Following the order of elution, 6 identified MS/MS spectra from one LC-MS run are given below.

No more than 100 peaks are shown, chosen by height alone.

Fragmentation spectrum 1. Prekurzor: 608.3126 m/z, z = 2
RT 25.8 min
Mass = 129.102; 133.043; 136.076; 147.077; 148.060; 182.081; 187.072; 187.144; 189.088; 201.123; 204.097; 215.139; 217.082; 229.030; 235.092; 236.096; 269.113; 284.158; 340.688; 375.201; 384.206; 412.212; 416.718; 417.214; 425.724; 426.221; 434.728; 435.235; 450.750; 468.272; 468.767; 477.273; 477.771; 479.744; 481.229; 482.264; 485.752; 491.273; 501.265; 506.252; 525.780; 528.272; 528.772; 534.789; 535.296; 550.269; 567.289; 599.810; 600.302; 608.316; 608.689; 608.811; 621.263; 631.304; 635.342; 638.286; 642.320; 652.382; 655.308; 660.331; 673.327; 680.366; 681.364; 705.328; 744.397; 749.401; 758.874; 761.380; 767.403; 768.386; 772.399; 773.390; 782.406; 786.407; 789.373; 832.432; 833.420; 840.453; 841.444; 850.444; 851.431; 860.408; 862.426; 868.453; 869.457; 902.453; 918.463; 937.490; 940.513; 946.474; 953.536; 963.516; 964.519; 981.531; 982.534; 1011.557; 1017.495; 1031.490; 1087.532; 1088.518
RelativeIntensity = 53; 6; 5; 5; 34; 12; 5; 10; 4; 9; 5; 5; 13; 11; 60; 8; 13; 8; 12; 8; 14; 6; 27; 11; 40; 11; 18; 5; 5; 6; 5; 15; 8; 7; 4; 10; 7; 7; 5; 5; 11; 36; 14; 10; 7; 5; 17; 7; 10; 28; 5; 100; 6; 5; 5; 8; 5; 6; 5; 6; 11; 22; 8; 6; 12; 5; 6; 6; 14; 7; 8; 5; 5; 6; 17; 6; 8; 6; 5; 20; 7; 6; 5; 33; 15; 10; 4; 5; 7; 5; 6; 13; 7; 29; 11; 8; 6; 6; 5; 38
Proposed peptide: KATEHLSTLSE (almost certain, 99%)
Calculated mass: 1214.6143 Da | Error: -3.0 ppm | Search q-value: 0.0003 | Organism: Homo sapiens
What each peak is: 148.06: y1+; 235.09: y2+; 786.41: y7+; 1087.53: y10+; 567.29: b5+; 680.37: b6+; 340.69: b6++; 767.40: b7+; 384.21: b7++; 868.45: b8+; 434.73: b8++; 981.53: b9+; 491.27: b9++; 534.79: b10++; 217.08: y2-H2O+; 768.39: y7-H2O+; 284.16: b3-NH3+; 412.21: b4-H2O+; 550.27: b5-NH3+; 749.40: b7-H2O+; 375.20: b7-H2O++; 850.44: b8-H2O+; 851.43: b8-NH3+; 425.72: b8-H2O++; 963.52: b9-H2O+; 482.26: b9-H2O++; 525.78: b10-H2O++; 840.45: a8+; 953.54: a9+; 599.81: precursor-NH3++; 608.32: precursor++; 187.14: internal-TL-CO; 189.09: internal-ST; 201.12: internal-LS; 215.14: internal-TL; 236.10: y2+ M+1; 535.30: b10++ M+1; 681.36: b6+ M+1; 869.46: b8+ M+1; 964.52: b9-H2O+ M+1; 982.53: b9+ M+1

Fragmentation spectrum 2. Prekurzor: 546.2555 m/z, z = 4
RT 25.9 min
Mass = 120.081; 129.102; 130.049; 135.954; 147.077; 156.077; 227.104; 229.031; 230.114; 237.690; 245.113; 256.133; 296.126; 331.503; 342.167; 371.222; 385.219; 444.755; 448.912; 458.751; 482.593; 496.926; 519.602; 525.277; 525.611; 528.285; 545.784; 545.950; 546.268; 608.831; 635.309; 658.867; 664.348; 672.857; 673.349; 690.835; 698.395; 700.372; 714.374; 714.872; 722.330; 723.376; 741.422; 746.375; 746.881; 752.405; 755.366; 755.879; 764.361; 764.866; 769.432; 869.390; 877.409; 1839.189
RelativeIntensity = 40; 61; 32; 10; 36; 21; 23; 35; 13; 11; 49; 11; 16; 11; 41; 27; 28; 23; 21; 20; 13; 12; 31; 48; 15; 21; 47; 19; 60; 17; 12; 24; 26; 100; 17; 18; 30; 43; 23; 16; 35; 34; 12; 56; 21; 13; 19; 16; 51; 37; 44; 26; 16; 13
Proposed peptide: KEKTPSPKEEDEEPESPPE (highly likely, 90%)
Calculated mass: 2180.9961 Da | Error: -1.5 ppm | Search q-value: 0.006 | Organism: Homo sapiens
What each peak is: 245.11: y2+; 342.17: y3+; 764.36: b13++; 877.41: b15++; 130.05: y1-H2O+; 227.10: y2-H2O+; 690.84: b12-H2O++; 764.87: b13++ M+1
Probable co-eluting peptide: KARGDLGAFSRGQM(+15.99)Q [z=3] - 147.08: y1+; 528.29: b5+; 698.40: b7+; 769.43: b8+; 869.39: y7+

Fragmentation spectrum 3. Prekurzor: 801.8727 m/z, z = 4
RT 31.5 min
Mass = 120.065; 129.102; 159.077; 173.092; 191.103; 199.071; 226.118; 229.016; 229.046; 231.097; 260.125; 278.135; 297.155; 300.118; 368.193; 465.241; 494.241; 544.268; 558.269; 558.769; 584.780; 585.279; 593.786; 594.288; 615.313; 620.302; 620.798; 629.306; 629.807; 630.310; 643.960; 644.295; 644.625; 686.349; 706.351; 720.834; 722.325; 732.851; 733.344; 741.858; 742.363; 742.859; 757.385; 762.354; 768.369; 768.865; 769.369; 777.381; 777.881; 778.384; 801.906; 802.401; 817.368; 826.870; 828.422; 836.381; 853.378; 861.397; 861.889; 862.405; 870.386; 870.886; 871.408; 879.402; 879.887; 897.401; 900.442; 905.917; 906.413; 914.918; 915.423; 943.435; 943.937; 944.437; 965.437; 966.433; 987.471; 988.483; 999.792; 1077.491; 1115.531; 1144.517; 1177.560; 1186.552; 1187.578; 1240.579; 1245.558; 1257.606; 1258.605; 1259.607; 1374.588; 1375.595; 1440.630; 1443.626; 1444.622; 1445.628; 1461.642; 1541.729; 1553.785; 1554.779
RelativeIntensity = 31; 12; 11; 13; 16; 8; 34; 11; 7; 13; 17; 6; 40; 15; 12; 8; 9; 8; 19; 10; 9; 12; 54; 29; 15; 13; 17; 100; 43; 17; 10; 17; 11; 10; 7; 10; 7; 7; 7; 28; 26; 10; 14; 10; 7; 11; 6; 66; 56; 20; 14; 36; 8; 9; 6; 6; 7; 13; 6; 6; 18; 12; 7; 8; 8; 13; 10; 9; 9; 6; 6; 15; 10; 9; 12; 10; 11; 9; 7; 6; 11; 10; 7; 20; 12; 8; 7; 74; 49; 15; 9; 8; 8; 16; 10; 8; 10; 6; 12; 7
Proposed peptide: KKGEGDAATEQAAPQAPASSEEKAGSAETESAT (almost certain, 99%)
Calculated mass: 3203.4702 Da | Error: -2.7 ppm | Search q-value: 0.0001 | Organism: Homo sapiens
What each peak is: 120.07: y1+; 191.10: y2+; 278.14: y3+; 129.10: b2++; 615.31: b6+; 686.35: b7+; 757.39: b8+; 987.47: b10+; 494.24: b10++; 1115.53: b11+; 558.27: b11++; 1186.55: b12+; 593.79: b12++; 1257.61: b13+; 629.31: b13++; 741.86: b15++; 777.38: b16++; 1077.49: b22++; 173.09: y2-H2O+; 260.13: y3-H2O+; 817.37: y17-H2O++; 853.38: y18-NH3++; 965.44: y20-H2O++; 584.78: b12-H2O++; 585.28: b12-NH3++; 1240.58: b13-NH3+; 620.30: b13-H2O++; 620.80: b13-NH3++; 732.85: b15-H2O++; 733.34: b15-NH3++; 768.37: b16-H2O++; 768.87: b16-NH3++; 159.08: internal-AS; 226.12: internal-PQ; 231.10: internal-TE; 297.16: internal-APQ; 368.19: internal-QAAP; 558.77: b11++ M+1; 594.29: b12++ M+1; 629.81: b13++ M+1; 630.31: b13++ M+2; 742.36: b15++ M+1; 742.86: b15++ M+2; 769.37: b16-NH3++ M+1; 777.88: b16++ M+1; 778.38: b16++ M+2; 988.48: b10+ M+1; 1258.61: b13+ M+1; 1259.61: b13+ M+2

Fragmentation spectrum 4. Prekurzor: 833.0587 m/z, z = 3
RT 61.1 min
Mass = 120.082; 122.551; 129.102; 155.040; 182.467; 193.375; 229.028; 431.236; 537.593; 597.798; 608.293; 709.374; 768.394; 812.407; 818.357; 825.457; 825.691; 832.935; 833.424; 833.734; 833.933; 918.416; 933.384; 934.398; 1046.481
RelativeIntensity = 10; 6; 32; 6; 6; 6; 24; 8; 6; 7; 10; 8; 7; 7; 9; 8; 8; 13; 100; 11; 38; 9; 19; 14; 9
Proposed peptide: KMQAHIQDLEEQLDEEEGARQ (highly likely, 90%)
Calculated mass: 2496.1551 Da | Error: -0.3 ppm | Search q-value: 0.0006 | Organism: Homo sapiens
What each peak is: 431.24: y4+; 818.36: y7+; 933.38: y8+; 1046.48: y9+; 709.37: b6+; 597.80: b10++

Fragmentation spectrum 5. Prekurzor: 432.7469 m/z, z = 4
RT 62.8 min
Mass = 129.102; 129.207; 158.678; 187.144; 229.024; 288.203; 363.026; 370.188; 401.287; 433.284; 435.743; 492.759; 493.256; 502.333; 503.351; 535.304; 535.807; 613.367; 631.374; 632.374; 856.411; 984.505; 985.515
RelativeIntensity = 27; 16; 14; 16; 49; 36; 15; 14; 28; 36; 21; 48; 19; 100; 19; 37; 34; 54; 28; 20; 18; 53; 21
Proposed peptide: KVEREIDGGLETLRL (highly likely, 90%)
Calculated mass: 1726.9577 Da | Error: +0.4 ppm | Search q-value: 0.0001 | Organism: Homo sapiens
What each peak is: 288.20: y2+; 401.29: y3+; 502.33: y4+; 631.37: y5+; 435.74: b7++; 984.51: b9+; 492.76: b9++; 613.37: y5-H2O+; 535.30: y10-NH3++; 535.81: y10-NH3++ M+1; 632.37: y5+ M+1; 985.52: b9+ M+1

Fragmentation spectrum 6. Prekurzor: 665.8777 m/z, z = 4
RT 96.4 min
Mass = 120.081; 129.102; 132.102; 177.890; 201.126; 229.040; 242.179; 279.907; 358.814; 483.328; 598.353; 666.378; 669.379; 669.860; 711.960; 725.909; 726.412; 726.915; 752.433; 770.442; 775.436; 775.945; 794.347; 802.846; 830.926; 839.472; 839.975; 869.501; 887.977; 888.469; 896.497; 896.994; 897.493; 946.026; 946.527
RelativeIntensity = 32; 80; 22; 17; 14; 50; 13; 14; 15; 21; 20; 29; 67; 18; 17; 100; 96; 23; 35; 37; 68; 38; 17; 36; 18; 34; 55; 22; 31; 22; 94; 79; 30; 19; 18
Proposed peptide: KLAAVDATVNQVLASRYGIRGFPTI (highly likely, 90%)
Calculated mass: 2659.4810 Da | Error: +0.3 ppm | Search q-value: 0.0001 | Organism: Homo sapiens
What each peak is: 132.10: y1+; 725.91: y13++; 775.44: y14++; 839.47: y15++; 896.50: y16++; 946.03: y17++; 483.33: b5+; 598.35: b6+; 770.44: b8+; 869.50: b9+; 887.98: y16-NH3++; 752.43: b8-H2O+; 120.08: immonium F; 726.41: y13++ M+1; 726.92: y13++ M+2; 839.98: y15++ M+1; 896.99: y16++ M+1; 897.49: y16++ M+2; 946.53: y17++ M+1

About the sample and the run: Species of origin: Homo sapiens. Protease: Lys-N. How were the spectra acquired? On Orbitrap Eclipse, using HCD.